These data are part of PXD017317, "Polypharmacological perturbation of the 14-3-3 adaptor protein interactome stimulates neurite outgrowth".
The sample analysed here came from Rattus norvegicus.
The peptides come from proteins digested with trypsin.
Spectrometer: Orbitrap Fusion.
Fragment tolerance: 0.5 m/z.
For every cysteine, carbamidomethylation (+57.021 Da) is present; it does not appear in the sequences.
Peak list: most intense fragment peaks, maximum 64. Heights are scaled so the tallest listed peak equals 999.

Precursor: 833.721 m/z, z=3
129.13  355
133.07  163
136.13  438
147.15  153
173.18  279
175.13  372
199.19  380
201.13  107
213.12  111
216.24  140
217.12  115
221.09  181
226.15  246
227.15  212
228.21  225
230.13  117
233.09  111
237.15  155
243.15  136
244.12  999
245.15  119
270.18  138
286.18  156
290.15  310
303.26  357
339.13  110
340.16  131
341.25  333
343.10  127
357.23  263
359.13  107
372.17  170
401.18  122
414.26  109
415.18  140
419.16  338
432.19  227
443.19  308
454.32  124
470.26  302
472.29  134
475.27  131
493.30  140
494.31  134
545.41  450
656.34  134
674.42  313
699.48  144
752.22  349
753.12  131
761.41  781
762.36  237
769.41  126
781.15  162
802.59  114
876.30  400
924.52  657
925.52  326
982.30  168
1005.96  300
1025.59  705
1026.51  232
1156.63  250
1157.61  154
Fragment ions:
| m/z | ion |
|---|---|
| 136.13 | Y immonium |
| 175.13 | y1 |
| 199.19 | a2 |
| 286.18 | y2-NH3 |
| 303.26 | y2 |
| 341.25 | b3 |
| 414.26 | y3-H2O |
| 432.19 | y3 |
| 470.26 | b4 |
| 545.41 | y4 |
| 674.42 | y5 |
| 761.41 | y6 |
| 762.36 | y6+i |
| 769.41 | b7 |
| 924.52 | y7 |
| 1025.59 | y8 |
| 1026.51 | y8+i |
| 1156.63 | y9 |
| 1157.61 | y9+i |
Candidates: {"ILNEIDAGVCEEMTYSEIEQR": "99%"}
Calculated monoisotopic mass: 2498.1305 Da
Explained intensity: 42%
Bond coverage: 12 of 20
Protein: 6-phosphofructo-2-kinase/fructose-2,6-bisphosphatase 2 (Pfkfb2, Q9JJH5)
Species: Rattus norvegicus
Neutral mass: 2498.141 Da